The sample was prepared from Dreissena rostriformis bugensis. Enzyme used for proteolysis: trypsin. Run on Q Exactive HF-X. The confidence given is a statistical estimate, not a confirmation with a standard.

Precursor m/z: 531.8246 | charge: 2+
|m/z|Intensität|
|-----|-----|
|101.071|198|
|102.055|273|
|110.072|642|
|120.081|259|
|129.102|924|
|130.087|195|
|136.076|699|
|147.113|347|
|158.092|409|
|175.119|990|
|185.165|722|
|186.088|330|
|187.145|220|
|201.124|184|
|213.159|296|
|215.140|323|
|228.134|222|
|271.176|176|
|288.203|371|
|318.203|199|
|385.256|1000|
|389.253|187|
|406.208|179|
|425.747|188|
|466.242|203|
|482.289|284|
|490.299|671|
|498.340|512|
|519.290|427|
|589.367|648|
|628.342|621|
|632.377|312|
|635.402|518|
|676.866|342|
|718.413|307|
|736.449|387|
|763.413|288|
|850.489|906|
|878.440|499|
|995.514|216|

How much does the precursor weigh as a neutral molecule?
A neutral mass of 1061.635 Da follows from (m/z − 1.00728) × 2.

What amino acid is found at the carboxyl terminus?
Arginine, R.

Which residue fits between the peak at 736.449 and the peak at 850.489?
For a gap of 114.040, the match is asparagine (N), with residue mass 114.043.

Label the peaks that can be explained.
175.119 (y1 +R); 288.203 (y2 +L); 385.256 (y3 +P); 498.340 (y4 +I); 635.402 (y5 +H); 318.203 (y5++); 736.449 (y6 +T); 850.489 (y7 +N); 425.747 (y7++); 482.289 (y8++ +L); 213.159 (b2 +VL); 158.092 (y1-NH3); 271.176 (y2-NH3); 185.165 (a2); 228.134 (int(LN)); 466.242 (int(LNTH)); 110.072 (H immonium)

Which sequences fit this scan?
VLNTHIPLR, firm, 99%

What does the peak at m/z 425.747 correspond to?
The signal at m/z 425.747 is annotated y7++: the last 7 residues (NTHIPLR), charge 2+.

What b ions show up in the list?
b2.